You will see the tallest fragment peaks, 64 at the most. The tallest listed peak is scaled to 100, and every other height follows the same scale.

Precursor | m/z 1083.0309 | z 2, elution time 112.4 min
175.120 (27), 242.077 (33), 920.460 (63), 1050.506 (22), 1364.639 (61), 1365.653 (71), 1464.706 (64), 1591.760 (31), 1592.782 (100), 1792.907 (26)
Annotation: nothing assigned
Ranking: no reliable match
Measured neutral mass: 2164.047 Da

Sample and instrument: The sample was sourced from Microbacterium sp. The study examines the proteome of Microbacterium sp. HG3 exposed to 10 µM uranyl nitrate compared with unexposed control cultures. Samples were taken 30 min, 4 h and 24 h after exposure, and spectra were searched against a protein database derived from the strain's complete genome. Sample conditions: strain: HG3. Peptides were produced with trypsin as the protease. Data acquired on Q Exactive HF.